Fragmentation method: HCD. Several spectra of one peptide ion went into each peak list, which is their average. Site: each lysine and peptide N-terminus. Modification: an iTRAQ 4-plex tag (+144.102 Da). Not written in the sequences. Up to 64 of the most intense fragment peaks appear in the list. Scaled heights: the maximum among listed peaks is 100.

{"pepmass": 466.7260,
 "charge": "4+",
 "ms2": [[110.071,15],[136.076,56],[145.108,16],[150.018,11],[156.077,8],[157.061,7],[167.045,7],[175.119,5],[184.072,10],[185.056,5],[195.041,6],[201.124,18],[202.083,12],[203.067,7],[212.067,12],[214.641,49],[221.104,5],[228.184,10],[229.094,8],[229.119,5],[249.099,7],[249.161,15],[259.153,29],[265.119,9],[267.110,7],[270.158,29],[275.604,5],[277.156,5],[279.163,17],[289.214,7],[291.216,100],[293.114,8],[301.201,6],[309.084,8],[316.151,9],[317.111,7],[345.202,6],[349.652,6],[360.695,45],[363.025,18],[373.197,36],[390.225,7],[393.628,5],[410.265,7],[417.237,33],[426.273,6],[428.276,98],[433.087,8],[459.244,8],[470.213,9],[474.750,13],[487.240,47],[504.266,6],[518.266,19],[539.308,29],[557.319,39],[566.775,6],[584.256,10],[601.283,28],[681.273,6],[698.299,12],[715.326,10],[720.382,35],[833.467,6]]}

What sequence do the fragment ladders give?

The neutral mass of the precursor (m/z 466.7260, 4+) is 1862.875 Da.

y series | from C-terminus | start H2O + H+ (19.018):
y1 291.216: +272.198 = K(+144.10)
y2 428.276: +137.060 = H
y3 557.319: +129.043 = E
y4 720.382: +163.063 = Y
y5 833.467: +113.085 = L/I
How far from the last y ion to MH+? 1030.42 = an open gap

Here is the b series, read from the N-terminus and starting from a proton (1.007):
b1 259.153: +258.146 = N with the terminal +144.10
b2 373.197: +114.044 = N
b3 487.240: +114.043 = N
b4 601.283: +114.043 = N
b5 715.326: +114.043 = N

The complement of y 833.467 lies 316.10 from b 715.326: an open gap

Partial sequence: NNNNN[316.10]LYEHK. L is written for L/I.

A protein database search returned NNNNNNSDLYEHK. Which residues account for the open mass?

NSD weighs 316.102, for the gap of 316.10.
Peptide mass: 1862.875 Da (calculated).

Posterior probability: 0.99
Assignments: {"y1 +K": 291.216, "y2 +H": 428.276, "y2 2+": 214.641, "y3 +E": 557.319, "y3 2+": 279.163, "y4 +Y": 720.382, "y4 2+": 360.695, "y5 +L": 833.467, "y5 2+": 417.237, "y6 2+ +D": 474.750, "y7 2+ +S": 518.266, "b1 +N": 259.153, "b2 +N": 373.197, "b3 +N": 487.240, "b4 +N": 601.283, "b5 +N": 715.326, "y2-H2O": 410.265, "y3-H2O": 539.308, "y3-H2O 2+": 270.158, "y8-NH3 2+": 566.775, "b3-NH3": 470.213, "b4-NH3": 584.256, "b5-NH3": 698.299, "a2": 345.202, "a3": 459.244, "internal NS-H2O": 184.072, "internal SD-H2O": 185.056, "internal DL-CO": 201.124, "internal NS": 202.083, "internal SD": 203.067, "internal NN": 229.094, "internal DL": 229.119, "internal EH-H2O": 249.099, "internal LY-CO": 249.161, "internal YE-CO": 265.119, "internal EH": 267.110, "internal LY": 277.156, "internal YE": 293.114, "internal SDL": 316.151, "internal NSD": 317.111, "imm(H)": 110.071, "imm(Y)": 136.076, "cleaved tag": 145.108}